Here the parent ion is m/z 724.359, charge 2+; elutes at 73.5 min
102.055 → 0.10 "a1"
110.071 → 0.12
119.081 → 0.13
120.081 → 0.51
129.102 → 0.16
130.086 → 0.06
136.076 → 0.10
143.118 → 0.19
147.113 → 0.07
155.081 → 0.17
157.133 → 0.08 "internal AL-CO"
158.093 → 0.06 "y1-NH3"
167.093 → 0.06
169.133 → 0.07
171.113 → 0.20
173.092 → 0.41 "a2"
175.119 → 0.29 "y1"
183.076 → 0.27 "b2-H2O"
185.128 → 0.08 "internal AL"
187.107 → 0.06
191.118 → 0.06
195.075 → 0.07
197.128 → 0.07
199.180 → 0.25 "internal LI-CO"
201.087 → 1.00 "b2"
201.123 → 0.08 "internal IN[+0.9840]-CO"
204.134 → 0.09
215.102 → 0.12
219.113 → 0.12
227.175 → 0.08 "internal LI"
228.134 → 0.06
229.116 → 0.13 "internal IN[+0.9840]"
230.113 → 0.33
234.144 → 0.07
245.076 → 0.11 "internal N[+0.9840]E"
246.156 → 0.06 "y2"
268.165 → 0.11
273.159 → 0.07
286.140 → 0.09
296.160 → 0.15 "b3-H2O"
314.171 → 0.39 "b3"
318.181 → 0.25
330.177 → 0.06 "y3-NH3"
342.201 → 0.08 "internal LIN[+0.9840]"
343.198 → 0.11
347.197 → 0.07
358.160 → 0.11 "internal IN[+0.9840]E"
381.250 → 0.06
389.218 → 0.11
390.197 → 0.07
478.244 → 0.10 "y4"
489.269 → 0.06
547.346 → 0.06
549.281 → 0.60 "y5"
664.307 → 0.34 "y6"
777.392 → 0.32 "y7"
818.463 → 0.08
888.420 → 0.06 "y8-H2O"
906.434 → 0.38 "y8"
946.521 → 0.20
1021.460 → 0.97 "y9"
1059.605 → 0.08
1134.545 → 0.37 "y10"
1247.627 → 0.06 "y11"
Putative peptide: EALIN[+0.9840]ELDAMTAR
Probability: 0.99
Monoisotopic mass: 1446.7024 Da
Explained intensity: 62%
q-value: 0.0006
Source protein: Putative dehydratase subunit YjiM (yjiM, P39384)
Position in protein: 213-225
Stretches of unproven order: E1-A2, M10-T11

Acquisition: Species sampled: Escherichia coli. Protease used: trypsin. Setup: Q Exactive, HCD.